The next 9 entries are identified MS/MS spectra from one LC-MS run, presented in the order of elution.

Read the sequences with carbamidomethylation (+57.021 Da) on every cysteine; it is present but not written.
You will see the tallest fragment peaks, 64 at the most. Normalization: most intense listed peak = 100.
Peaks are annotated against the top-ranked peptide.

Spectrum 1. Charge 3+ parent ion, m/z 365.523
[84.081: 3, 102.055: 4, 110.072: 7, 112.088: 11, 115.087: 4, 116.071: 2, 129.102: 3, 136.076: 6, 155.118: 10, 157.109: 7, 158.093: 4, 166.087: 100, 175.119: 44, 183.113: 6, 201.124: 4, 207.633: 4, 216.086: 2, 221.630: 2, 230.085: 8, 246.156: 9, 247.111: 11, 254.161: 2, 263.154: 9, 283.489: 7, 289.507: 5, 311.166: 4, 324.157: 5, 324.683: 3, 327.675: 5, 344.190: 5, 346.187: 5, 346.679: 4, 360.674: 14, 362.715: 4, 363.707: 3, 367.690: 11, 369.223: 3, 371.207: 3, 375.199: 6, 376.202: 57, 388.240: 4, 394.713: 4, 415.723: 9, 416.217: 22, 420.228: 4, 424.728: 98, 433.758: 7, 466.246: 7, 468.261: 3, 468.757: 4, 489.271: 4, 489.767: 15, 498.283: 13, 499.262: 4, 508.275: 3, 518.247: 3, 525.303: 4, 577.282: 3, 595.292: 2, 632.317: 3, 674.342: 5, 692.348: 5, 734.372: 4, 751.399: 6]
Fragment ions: 175.12 y1 +R | 388.24 y3 +GR | 525.30 y4 +H | 263.15 y4²⁺ | 327.68 y5²⁺ +E | 751.40 y6 +P | 376.20 y6²⁺ | 424.73 y7²⁺ +P | 283.49 y7³⁺ | 247.11 b2 +VM(ox) | 157.11 y1-H2O | 158.09 y1-NH3 | 508.28 y4-NH3 | 734.37 y6-NH3 | 367.69 y6-NH3²⁺ | 415.72 y7-H2O²⁺ | 416.22 y7-NH3²⁺ | 183.11 b2-CH4SO | 344.19 prec-CH4SO³⁺ | 324.16 internal-PPE | 577.28 internal-PEHGR | 674.34 internal-PPEHGR | 102.06 imm. E | 110.07 imm. H | 112.09 imm. R-NH3
Top hit: VM(ox)PPEHGRR, probability 99%

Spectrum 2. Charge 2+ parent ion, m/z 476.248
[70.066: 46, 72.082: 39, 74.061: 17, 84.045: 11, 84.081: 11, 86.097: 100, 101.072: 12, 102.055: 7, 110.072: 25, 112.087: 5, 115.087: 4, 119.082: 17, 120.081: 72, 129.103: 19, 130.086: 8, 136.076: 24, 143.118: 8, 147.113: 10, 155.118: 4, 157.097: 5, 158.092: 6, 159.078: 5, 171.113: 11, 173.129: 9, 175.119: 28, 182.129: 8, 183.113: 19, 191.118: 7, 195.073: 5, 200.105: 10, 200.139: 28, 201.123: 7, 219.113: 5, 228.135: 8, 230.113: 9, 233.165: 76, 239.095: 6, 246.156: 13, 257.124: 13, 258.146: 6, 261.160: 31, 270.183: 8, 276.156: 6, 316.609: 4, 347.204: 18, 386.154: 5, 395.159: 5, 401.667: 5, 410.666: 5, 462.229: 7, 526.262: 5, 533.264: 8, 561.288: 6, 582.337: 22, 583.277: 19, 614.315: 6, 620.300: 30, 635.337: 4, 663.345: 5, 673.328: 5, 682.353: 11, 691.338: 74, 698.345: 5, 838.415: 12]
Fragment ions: 175.12 y1 +R | 347.20 y3 +AT | 462.23 y4 +D | 533.26 y5 +A | 620.30 y6 +S | 691.34 y7 +A | 261.16 b2 +LF | 158.09 y1-NH3 | 673.33 y7-H2O | 233.17 a2 | 159.08 internal-AS | 191.12 internal-FA-CO | 219.11 internal-FA | 230.11 internal-ASA | 74.06 imm. T | 86.10 imm. L/I | 112.09 imm. R-NH3 | 120.08 imm. F
Top hit: LFASADATR, probability 99%

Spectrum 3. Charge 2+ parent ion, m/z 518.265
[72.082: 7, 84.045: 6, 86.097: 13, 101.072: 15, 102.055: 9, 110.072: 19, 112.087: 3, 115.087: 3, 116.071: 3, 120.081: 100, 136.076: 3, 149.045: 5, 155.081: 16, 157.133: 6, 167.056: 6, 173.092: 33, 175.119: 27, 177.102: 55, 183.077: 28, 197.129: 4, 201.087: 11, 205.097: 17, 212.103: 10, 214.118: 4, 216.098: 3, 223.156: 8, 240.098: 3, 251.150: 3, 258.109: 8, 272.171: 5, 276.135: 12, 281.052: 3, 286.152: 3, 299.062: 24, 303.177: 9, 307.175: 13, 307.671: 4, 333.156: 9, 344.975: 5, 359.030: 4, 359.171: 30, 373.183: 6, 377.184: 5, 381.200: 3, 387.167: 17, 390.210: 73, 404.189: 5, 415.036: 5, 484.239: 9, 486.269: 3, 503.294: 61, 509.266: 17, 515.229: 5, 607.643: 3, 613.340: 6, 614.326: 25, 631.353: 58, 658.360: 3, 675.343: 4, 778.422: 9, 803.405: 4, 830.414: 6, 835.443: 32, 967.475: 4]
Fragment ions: 175.12 y1 +R | 303.18 y2 +Q | 390.21 y3 +S | 503.29 y4 +I | 631.35 y5 +Q | 778.42 y6 +F | 835.44 y7 +G | 201.09 b2 +EA | 258.11 b3 +G | 286.15 y2-NH3 | 373.18 y3-NH3 | 486.27 y4-NH3 | 613.34 y5-H2O | 614.33 y5-NH3 | 307.18 y5-H2O²⁺ | 381.20 y6-NH3²⁺ | 183.08 b2-H2O | 240.10 b3-H2O | 387.17 b4-H2O | 515.23 b5-H2O | 102.06 a1 | 173.09 a2 | 177.10 internal-GF-CO | 205.10 internal-GF | 216.10 internal-SQ | 276.14 internal-FQ | 333.16 internal-GFQ | 84.05 imm. E-H2O | 86.10 imm. L/I | 101.07 imm. Q | 112.09 imm. R-NH3 | 120.08 imm. F
Top hit: EAGFQISQR, probability 99%

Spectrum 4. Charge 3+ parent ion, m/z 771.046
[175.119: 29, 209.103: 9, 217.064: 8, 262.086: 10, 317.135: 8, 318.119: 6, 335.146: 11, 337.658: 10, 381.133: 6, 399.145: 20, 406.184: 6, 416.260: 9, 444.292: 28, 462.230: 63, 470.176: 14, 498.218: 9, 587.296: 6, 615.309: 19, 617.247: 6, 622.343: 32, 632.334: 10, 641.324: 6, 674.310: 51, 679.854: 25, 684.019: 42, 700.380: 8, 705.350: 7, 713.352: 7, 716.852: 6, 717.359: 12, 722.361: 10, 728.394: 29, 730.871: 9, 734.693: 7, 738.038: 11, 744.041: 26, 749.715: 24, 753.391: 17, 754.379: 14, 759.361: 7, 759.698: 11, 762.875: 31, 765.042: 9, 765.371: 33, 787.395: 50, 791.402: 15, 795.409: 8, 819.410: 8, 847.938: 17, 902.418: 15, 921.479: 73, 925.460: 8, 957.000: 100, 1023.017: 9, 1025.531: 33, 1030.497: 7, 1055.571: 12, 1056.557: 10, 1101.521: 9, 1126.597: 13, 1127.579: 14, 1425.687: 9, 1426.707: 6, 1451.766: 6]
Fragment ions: 175.12 y1 +R | 462.23 y4 +GTE | 674.31 y6 +PD | 337.66 y6²⁺ | 787.40 y7 +L | 902.42 y8 +D | 1030.50 y9 +Q | 1101.52 y10 +A | 1425.69 y14 | 713.35 y14²⁺ | 791.40 y15²⁺ +R | 847.94 y16²⁺ +I | 921.48 y17²⁺ +F | 957.00 y18²⁺ +A | 1025.53 y19²⁺ +H | 684.02 y19³⁺ | 262.09 b2 +M(ox)N | 399.15 b3 +H | 470.18 b4 +A | 617.25 b5 +F | 641.32 b12²⁺ | 705.35 b13²⁺ +Q | 762.88 b14²⁺ +D | 819.41 b15²⁺ +L | 925.46 b17²⁺ +PD | 335.15 b3-CH4SO | 381.13 b3-H2O | 406.18 b4-CH4SO | 632.33 b12-H2O²⁺ | 749.72 prec-CH4SO³⁺ | 765.04 prec-H2O³⁺ | 765.37 prec-NH3³⁺ | 209.10 internal-HA
Top hit: M(ox)NHAFIRPGGLAQDLPDGTER, probability 99%

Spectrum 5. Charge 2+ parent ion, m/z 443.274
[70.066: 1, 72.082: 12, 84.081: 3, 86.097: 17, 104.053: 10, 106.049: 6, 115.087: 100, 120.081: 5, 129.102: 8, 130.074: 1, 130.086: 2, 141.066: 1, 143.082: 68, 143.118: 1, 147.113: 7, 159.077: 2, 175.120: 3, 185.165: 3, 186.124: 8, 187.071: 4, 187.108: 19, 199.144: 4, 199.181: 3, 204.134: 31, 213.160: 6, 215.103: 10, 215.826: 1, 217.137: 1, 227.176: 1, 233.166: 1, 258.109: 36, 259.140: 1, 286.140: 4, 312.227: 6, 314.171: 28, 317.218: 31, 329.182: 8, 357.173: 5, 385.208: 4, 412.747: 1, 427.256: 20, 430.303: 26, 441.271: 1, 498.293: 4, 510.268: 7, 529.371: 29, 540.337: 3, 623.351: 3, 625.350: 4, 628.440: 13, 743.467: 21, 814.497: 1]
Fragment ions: 147.11 y1 +K | 204.13 y2 +G | 317.22 y3 +L | 430.30 y4 +L | 529.37 y5 +V | 628.44 y6 +V | 743.47 y7 +D | 814.50 y8 +A | 143.08 b2 +AA | 258.11 b3 +D | 357.17 b4 +V | 129.10 y1-H2O | 130.09 y1-NH3 | 186.12 y2-H2O | 187.11 y2-NH3 | 115.09 a2 | 329.18 a4 | 159.08 internal-AD-CO | 185.17 internal-VL-CO | 187.07 internal-AD | 199.14 internal-VV | 199.18 internal-LL-CO | 213.16 internal-VL | 215.10 internal-DV | 227.18 internal-LL | 286.14 internal-ADV | 312.23 internal-VVL | 314.17 internal-DVV | 385.21 internal-ADVV | 427.26 internal-DVVL | 72.08 imm. V | 84.08 imm. K-NH3 | 86.10 imm. L/I
Top hit: AADVVLLGK, probability 99%

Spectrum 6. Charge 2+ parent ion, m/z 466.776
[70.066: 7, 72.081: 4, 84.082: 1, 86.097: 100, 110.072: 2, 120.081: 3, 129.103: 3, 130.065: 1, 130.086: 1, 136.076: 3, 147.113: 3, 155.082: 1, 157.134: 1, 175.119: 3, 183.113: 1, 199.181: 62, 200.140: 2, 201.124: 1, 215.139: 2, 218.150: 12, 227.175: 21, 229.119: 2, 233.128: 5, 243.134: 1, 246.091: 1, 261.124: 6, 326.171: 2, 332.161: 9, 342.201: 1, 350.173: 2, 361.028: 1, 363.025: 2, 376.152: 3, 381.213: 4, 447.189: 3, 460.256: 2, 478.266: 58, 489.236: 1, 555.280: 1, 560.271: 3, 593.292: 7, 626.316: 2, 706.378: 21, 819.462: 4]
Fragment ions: 147.11 y1 +K | 218.15 y2 +A | 381.21 y3 +Y | 478.27 y4 +P | 593.29 y5 +D | 706.38 y6 +L | 819.46 y7 +L | 227.18 b2 +LL | 129.10 y1-H2O | 130.09 y1-NH3 | 200.14 y2-H2O | 201.12 y2-NH3 | 460.26 y4-H2O | 199.18 a2 | 229.12 internal-LD | 233.13 internal-PY-CO | 261.12 internal-PY | 326.17 internal-LDP | 332.16 internal-PYA | 342.20 internal-LLD | 376.15 internal-DPY | 447.19 internal-DPYA | 489.24 internal-LDPY | 70.07 imm. P | 84.08 imm. K-NH3 | 86.10 imm. L/I | 136.08 imm. Y
Top hit: LLLDPYAK, probability 99%

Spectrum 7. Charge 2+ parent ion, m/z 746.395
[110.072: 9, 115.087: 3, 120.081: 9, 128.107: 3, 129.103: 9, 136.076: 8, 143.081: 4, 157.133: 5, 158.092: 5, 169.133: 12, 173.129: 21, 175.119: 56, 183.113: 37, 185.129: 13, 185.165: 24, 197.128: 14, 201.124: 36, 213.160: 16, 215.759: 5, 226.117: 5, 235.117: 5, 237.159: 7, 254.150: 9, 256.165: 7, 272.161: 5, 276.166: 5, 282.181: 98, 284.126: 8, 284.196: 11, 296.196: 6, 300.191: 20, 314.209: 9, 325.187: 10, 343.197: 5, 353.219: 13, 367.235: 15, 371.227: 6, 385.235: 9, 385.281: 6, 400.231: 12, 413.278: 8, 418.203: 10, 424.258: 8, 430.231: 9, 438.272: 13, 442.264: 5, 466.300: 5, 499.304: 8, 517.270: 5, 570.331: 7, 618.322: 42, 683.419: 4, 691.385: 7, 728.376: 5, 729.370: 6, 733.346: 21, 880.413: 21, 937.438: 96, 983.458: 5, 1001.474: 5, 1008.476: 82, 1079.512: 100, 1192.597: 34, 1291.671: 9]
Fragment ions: 175.12 y1 +R | 418.20 y3 +QD | 517.27 y4 +V | 618.32 y5 +T | 733.35 y6 +D | 880.41 y7 +F | 937.44 y8 +G | 1008.48 y9 +A | 1079.51 y10 +A | 1192.60 y11 +I | 1291.67 y12 +V | 201.12 b2 +VT | 300.19 b3 +V | 413.28 b4 +I | 158.09 y1-NH3 | 183.11 b2-H2O | 282.18 b3-H2O | 466.30 b5-H2O | 173.13 a2 | 385.28 a4 | 115.09 internal-AA-CO | 143.08 internal-AA | 157.13 internal-IA-CO | 185.13 internal-IA | 185.17 internal-VI-CO | 213.16 internal-VI | 256.17 internal-IAA | 284.20 internal-VIA | 296.20 internal-TVI-H2O | 314.21 internal-TVI | 120.08 imm. F
Top hit: VTVIAAGFDTVQDR, probability 99%

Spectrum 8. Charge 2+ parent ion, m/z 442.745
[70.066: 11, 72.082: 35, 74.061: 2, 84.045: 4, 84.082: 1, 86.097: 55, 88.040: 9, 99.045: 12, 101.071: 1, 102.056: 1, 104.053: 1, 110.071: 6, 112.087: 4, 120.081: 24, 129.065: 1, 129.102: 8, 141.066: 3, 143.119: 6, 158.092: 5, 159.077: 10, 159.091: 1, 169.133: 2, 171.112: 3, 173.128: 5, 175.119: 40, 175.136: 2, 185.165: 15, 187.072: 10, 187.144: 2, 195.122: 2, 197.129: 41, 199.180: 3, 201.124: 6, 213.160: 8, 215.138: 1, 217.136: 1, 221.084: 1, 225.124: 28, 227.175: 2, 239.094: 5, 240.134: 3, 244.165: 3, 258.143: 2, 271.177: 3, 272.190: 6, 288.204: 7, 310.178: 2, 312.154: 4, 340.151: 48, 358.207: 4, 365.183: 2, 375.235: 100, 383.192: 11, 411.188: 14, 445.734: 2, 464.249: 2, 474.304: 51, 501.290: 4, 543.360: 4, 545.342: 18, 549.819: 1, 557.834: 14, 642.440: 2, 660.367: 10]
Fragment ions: 175.12 y1 +R | 288.20 y2 +L | 375.24 y3 +S | 474.30 y4 +V | 545.34 y5 +A | 660.37 y6 +D | 225.12 b2 +(pyro)-QL | 340.15 b3 +D | 411.19 b4 +A | 158.09 y1-NH3 | 271.18 y2-NH3 | 358.21 y3-NH3 | 84.05 a1 | 197.13 a2 | 312.15 a3 | 383.19 a4 | 143.12 internal-AV-CO | 159.08 internal-DA-CO | 171.11 internal-AV | 173.13 internal-SL-CO | 187.07 internal-DA | 201.12 internal-SL | 240.13 internal-AVS-H2O | 258.14 internal-AVS | 72.08 imm. V | 86.10 imm. L/I | 88.04 imm. D | 101.07 imm. Q | 112.09 imm. R-NH3
Top hit: (pyro)-QLDAVSLR, probability 99%

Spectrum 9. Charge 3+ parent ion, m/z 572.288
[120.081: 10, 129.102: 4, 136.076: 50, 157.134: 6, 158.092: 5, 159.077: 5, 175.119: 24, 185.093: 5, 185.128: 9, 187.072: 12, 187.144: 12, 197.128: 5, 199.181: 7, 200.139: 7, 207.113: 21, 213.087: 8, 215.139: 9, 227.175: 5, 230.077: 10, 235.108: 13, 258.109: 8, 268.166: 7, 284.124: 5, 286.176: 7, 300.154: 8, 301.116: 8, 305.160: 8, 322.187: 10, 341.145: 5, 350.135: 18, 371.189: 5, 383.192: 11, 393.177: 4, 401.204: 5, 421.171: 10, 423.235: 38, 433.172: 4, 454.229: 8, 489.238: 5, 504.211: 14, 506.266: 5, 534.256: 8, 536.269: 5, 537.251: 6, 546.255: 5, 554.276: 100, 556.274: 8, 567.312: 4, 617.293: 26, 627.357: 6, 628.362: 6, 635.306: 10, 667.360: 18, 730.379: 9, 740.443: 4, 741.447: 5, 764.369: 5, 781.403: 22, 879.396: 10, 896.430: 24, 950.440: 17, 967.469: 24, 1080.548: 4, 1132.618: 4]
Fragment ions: 175.12 y1 +R | 322.19 y2 +F | 423.24 y3 +T | 554.28 y4 +M | 667.36 y5 +I | 781.40 y6 +N | 896.43 y7 +D | 967.47 y8 +A | 1080.55 y9 +I | 235.11 b2 +YA | 350.14 b3 +D | 421.17 b4 +A | 534.26 b5 +L | 635.31 b6 +T | 158.09 y1-NH3 | 305.16 y2-NH3 | 536.27 y4-H2O | 537.25 y4-NH3 | 764.37 y6-NH3 | 879.40 y7-NH3 | 950.44 y8-NH3 | 617.29 b6-H2O | 730.38 b7-H2O | 207.11 a2 | 393.18 a4 | 157.13 internal-AL-CO | 159.08 internal-AD-CO | 185.13 internal-AL | 187.07 internal-AD | 187.14 internal-LT-CO | 197.13 internal-LT-H2O | 215.14 internal-LT | 230.08 internal-DN | 258.11 internal-ADA | 268.17 internal-ALT-H2O | 286.18 internal-ALT | 300.15 internal-DAL | 301.12 internal-ADN | 401.20 internal-DALT | 120.08 imm. F | 136.08 imm. Y
Top hit: YADALTIADNIMTFR, probability 99%

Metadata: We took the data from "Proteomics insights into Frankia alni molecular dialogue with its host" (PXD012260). The sample under study is from Frankia alni ACN14a. The sample: strain: ACN14a. The digestion used trypsin. Acquisition was done on Q Exactive.